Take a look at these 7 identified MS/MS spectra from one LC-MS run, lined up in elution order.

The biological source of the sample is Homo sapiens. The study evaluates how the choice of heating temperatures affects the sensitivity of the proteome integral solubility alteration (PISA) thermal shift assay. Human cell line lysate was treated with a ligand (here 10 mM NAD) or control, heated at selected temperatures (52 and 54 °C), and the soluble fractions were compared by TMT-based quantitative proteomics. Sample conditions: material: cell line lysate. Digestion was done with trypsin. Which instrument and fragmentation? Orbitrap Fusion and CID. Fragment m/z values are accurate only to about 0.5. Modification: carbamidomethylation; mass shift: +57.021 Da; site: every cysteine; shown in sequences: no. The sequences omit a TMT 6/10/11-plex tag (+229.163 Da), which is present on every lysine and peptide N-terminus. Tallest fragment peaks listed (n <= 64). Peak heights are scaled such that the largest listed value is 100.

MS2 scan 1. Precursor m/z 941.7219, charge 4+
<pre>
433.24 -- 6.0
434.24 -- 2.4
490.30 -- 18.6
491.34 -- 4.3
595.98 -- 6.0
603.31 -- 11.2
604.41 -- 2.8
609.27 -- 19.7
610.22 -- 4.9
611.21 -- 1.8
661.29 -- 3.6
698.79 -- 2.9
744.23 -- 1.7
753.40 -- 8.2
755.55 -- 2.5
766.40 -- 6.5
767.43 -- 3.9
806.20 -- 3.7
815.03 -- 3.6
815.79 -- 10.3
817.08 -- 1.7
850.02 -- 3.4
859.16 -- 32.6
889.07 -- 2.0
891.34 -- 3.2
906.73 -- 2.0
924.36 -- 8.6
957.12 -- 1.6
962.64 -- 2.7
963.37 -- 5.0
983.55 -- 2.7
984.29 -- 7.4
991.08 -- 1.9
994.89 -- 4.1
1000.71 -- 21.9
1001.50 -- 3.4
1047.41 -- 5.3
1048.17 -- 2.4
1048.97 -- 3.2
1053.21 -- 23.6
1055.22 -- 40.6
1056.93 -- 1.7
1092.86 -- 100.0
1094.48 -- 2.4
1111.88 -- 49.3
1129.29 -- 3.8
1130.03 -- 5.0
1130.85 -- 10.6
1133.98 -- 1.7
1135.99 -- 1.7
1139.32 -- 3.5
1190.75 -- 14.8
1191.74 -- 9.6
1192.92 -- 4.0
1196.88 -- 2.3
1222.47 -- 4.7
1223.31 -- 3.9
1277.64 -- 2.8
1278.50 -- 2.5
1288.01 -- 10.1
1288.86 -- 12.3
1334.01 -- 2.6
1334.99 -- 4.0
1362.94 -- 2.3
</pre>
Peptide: YTDPHNPHSPFNTAVADYWMPVDLYIGGK
Assignment confidence: 0.99
Other contenders: -
Molecular formula: C169[13C]8H253N39[15N]2O48S
Intensity explained: 29%
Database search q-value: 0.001
Protein's organism: Homo sapiens
Annotation: 433.24 (y2); 434.24 (y2 iso1); 490.30 (y3); 491.34 (y3 iso1); 603.31 (y4); 604.41 (y4 iso1); 609.27 (b3); 610.22 (b3 iso1); 766.40 (y5); 767.43 (y5 iso1); 859.16 (b20+++); 924.36 (b22+++); 1047.41 (b17++); 1190.75 (y9); 1191.74 (y9 iso1); 1288.01 (b20++)

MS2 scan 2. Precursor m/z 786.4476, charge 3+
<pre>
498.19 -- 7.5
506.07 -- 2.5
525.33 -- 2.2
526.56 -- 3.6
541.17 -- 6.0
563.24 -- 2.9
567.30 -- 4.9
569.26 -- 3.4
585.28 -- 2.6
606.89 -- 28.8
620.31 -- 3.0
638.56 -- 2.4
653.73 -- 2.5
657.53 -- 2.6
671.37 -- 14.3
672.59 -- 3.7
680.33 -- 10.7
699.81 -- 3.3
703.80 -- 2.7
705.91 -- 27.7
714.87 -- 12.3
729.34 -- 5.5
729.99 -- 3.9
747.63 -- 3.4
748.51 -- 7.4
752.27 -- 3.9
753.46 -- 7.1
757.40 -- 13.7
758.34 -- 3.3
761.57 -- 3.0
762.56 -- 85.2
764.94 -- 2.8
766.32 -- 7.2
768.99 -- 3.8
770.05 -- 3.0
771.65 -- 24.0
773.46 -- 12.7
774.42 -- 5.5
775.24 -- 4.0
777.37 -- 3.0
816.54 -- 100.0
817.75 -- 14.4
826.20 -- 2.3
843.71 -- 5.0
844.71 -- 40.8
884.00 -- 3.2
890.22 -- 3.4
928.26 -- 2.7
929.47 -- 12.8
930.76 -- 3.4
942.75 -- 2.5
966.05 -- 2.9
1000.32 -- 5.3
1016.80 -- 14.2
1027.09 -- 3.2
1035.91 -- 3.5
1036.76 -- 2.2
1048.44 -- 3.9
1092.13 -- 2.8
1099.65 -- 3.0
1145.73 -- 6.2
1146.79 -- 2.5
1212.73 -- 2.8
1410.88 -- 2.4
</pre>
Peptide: SITEIAPTGIESLPVNFALR
Assignment confidence: 0.90
Other contenders: -
Molecular formula: C104[13C]4H178N25[15N]O32
Intensity explained: 69%
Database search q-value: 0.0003
Annotation: 606.89 (b10++); 620.31 (y5); 671.37 (b11++); 705.91 (b12-H2O++); 714.87 (b12++); 757.40 (y14++); 762.56 (b13-H2O++); 771.65 (b13++); 773.46 (b5); 774.42 (b5 iso1); 816.54 (y7); 844.71 (b6); 929.47 (y8); 1016.80 (y9); 1099.65 (b9); 1145.73 (y10); 1146.79 (y10 iso1); 1212.73 (b10)

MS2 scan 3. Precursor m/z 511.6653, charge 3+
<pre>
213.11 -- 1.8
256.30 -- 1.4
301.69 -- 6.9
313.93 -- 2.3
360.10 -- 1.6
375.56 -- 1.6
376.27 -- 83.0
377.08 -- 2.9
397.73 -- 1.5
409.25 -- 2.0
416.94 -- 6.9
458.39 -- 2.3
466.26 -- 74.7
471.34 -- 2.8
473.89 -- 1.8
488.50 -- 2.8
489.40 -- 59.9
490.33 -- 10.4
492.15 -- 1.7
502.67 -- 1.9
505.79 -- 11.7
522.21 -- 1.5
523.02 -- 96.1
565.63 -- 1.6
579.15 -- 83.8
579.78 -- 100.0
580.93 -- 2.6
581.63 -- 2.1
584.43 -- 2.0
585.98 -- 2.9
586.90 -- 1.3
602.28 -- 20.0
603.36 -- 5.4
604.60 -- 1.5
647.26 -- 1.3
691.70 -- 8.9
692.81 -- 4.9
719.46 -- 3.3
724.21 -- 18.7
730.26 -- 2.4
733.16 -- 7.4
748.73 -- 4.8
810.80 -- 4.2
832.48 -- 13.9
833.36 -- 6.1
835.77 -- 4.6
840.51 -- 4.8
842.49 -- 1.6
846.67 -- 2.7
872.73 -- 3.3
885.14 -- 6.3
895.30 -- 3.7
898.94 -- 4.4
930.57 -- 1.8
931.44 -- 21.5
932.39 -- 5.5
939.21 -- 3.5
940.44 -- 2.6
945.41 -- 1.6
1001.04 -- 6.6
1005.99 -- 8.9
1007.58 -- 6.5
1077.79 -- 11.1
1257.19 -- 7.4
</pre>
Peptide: DIFGGLVLLK
Assignment confidence: 0.99
Other contenders: -
Molecular formula: C68[13C]8H127N13[15N]2O17
Intensity explained: 68%
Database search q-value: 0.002
Protein's organism: Homo sapiens
Annotation: 301.69 (y3++); 376.27 (y1); 377.08 (y1 iso1); 416.94 (b6++); 458.39 (b2); 466.26 (b7++); 471.34 (y2-H2O); 489.40 (y2); 490.33 (y2 iso1); 505.79 (precursor-H2O+++); 523.02 (b8++); 579.78 (b9++); 584.43 (y3-H2O); 602.28 (y3); 603.36 (y3 iso1); 719.46 (b5); 832.48 (b6); 833.36 (b6 iso1); 931.44 (b7); 932.39 (b7 iso1)

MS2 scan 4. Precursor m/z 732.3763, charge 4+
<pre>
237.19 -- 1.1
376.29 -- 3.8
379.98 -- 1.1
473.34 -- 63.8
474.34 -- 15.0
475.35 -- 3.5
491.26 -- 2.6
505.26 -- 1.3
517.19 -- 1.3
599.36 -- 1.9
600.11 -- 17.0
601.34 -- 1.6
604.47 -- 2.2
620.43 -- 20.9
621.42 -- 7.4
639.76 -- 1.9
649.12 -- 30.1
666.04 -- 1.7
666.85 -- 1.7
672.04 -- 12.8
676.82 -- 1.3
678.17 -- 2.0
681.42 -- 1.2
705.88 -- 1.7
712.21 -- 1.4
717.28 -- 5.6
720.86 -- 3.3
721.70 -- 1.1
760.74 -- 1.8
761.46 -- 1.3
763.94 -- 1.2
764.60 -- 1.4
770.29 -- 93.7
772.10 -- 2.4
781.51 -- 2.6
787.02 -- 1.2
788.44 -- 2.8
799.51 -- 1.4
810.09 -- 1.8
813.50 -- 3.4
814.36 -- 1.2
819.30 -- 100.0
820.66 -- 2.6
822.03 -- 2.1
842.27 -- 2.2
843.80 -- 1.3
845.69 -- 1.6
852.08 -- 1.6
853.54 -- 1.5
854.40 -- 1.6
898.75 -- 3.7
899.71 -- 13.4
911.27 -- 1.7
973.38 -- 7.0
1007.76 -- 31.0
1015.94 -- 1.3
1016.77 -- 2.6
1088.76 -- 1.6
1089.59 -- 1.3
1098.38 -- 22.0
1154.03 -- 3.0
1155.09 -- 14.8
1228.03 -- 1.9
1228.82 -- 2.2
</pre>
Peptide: EGPLVHVACCCGNIFSYLFPK
Assignment confidence: 0.90
Other contenders: -
Molecular formula: C127[13C]8H206N30[15N]2O34S3
Intensity explained: 21%
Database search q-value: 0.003
Protein's organism: Homo sapiens
Annotation: 376.29 (y1); 473.34 (y2); 474.34 (y2 iso1); 620.43 (y3); 621.42 (y3 iso1); 842.27 (b13++); 1154.03 (b18++)

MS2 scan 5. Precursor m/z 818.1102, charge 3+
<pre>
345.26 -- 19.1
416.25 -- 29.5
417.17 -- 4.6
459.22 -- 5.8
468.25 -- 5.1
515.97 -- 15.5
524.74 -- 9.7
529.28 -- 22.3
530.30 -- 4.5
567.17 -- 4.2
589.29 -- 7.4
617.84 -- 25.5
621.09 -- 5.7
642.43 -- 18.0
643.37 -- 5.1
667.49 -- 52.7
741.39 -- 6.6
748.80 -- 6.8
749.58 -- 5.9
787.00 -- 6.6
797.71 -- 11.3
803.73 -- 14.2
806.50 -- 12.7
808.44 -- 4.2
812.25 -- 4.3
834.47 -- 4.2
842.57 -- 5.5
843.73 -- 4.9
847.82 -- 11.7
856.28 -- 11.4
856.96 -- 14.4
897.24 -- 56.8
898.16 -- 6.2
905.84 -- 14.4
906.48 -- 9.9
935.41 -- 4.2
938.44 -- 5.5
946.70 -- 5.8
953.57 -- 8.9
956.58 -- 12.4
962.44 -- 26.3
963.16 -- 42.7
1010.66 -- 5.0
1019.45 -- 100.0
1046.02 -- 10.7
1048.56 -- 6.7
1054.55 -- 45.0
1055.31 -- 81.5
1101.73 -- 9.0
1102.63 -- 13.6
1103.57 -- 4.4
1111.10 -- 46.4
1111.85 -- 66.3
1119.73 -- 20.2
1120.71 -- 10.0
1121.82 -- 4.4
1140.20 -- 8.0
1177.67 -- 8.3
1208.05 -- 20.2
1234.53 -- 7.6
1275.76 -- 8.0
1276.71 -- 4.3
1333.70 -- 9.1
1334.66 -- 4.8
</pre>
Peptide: STEGTETIEGVYNTVLLAIGR
Assignment confidence: 0.99
Other contenders: -
Molecular formula: C104[13C]4H179N26[15N]O37
Intensity explained: 60%
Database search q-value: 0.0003
Protein's organism: Homo sapiens
Annotation: 345.26 (y3); 416.25 (y4); 417.17 (y4 iso1); 524.74 (b8++); 529.28 (y5 or b3-H2O); 617.84 (b10++); 642.43 (y6); 643.37 (y6 iso1); 667.49 (b11++); 741.39 (y7); 748.80 (b12++); 812.25 (precursor-H2O+++); 834.47 (b6); 842.57 (y8); 856.28 (b14++); 897.24 (b15-H2O++); 905.84 (b15++); 935.41 (b7); 953.57 (y18++ or b16-H2O++); 956.58 (y9); 962.44 (b16++); 1019.45 (b17++); 1046.02 (b18-H2O++ or b18-NH3++); 1048.56 (b8); 1054.55 (b18++); 1111.10 (b19++); 1119.73 (y10); 1120.71 (y10 iso1); 1177.67 (b9); 1234.53 (b10); 1275.76 (y12); 1276.71 (y12 iso1); 1333.70 (b11); 1334.66 (b11 iso1)

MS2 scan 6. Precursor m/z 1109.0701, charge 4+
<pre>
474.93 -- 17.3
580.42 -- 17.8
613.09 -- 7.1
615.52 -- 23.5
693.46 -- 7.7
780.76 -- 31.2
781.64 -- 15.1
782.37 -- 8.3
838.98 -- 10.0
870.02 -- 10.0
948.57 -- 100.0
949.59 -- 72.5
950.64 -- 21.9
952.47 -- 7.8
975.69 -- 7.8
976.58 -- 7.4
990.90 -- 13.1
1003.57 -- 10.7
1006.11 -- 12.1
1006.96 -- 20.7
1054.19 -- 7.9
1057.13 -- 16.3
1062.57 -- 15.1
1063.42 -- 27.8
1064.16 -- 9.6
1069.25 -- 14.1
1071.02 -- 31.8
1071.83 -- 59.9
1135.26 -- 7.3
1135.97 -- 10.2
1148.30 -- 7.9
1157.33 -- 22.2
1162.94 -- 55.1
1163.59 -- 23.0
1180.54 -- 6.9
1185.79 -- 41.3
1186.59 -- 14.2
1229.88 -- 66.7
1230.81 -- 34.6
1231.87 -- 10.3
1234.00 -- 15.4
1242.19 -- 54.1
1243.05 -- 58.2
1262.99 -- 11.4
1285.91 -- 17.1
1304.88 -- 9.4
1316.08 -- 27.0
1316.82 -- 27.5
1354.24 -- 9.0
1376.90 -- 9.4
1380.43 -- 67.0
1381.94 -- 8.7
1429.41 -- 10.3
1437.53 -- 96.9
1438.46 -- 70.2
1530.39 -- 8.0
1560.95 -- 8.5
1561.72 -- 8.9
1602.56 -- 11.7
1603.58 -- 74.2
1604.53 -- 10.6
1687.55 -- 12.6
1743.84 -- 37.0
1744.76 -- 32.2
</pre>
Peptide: YLNQDYEALRNECLEAGTLFQDPSFPAIPSALGFK
Assignment confidence: 0.90
Other contenders: -
Molecular formula: C196[13C]8H308N46[15N]2O60S
Intensity explained: 44%
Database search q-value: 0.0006
Protein's organism: Homo sapiens
Annotation: 474.93 (y7++); 580.42 (y3); 615.52 (y10++); 693.46 (y4); 870.02 (b12++); 948.57 (y7); 949.59 (y7 iso1); 1006.96 (b14++); 1071.02 (b15++); 1135.26 (b17++); 1185.79 (b18++); 1229.88 (y10); 1230.81 (y10 iso1); 1242.19 (b19++); 1316.08 (b20++); 1376.90 (y11); 1437.53 (b22++); 1560.95 (y13); 1602.56 (b25++); 1743.84 (b28++)

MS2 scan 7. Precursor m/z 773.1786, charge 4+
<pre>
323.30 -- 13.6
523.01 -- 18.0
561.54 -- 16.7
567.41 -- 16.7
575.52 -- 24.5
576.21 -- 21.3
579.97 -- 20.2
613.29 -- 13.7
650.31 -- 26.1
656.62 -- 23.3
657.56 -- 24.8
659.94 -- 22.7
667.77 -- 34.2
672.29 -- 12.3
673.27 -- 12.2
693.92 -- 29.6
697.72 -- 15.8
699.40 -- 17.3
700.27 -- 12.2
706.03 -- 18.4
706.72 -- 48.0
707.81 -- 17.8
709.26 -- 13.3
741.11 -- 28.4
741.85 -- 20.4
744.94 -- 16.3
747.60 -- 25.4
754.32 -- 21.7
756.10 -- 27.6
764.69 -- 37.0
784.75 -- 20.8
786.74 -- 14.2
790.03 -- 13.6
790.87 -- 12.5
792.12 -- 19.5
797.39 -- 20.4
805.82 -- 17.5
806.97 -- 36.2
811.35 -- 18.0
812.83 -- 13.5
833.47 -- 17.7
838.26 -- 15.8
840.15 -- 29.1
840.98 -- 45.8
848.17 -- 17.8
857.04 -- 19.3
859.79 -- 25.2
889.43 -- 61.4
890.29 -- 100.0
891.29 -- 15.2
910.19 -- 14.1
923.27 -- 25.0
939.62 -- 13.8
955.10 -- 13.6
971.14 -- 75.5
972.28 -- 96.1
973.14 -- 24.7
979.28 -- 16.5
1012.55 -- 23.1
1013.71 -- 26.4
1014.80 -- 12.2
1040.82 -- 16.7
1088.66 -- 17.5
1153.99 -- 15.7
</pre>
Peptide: VVEDLINHYVVVFSVDEEELRK
Assignment confidence: 0.90
Other contenders: -
Molecular formula: C135[13C]8H227N31[15N]2O42
Intensity explained: 33%
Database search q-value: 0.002
Protein's organism: Homo sapiens
Annotation: 575.52 (b8++); 667.77 (y9++); 672.29 (b4); 706.72 (b10++); 741.11 (y10++); 756.10 (b11++); 805.82 (b12++); 806.97 (y18+++); 840.15 (y12++); 889.43 (y13++); 971.14 (y14++); 972.28 (b15++); 1012.55 (b7)